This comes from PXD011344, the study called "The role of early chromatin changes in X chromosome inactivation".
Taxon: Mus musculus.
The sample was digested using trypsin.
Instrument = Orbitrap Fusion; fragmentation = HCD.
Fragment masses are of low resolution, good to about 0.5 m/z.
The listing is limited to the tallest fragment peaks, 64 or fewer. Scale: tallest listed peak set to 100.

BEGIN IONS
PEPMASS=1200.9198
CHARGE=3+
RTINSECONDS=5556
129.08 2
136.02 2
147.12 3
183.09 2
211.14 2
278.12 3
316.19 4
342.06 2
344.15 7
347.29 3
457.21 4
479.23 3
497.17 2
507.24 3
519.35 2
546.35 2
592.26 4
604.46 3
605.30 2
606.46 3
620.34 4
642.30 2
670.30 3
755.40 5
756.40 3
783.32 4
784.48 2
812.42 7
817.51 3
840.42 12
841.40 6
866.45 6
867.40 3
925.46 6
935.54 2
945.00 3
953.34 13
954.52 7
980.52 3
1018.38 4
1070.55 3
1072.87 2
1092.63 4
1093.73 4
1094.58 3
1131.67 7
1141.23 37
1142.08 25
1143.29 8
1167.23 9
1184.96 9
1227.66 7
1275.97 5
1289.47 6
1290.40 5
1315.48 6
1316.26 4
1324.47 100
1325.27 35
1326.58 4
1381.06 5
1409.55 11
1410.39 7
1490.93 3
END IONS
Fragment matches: 129.08 is y1-H2O; 136.02 is imm Y; 147.12 is y1; 183.09 is a2; 211.14 is b2; 342.06 is b3; 347.29 is y3; 457.21 is b4; 519.35 is y5; 606.46 is y6; 620.34 is b5; 783.32 is b6; 784.48 is b6 isotope; 840.42 is b7; 841.40 is b7 isotope; 866.45 is y8; 867.40 is y8 isotope; 935.54 is b8-H2O; 953.34 is b8; 954.52 is b8 isotope; 980.52 is y9; 1131.67 is y22^2; 1167.23 is y23^2; 1324.47 is y26^2; 1409.55 is y28^2
First choice: LPMDYYGIPFAAPTALASRDGN[Deamidated]LANNPYSGDVTK
Probability: 65%
Competing matches: LPMDYYGIPFAAPTALASRDGNLAN[Deamidated]NPYSGDVTK 10%; something else 25%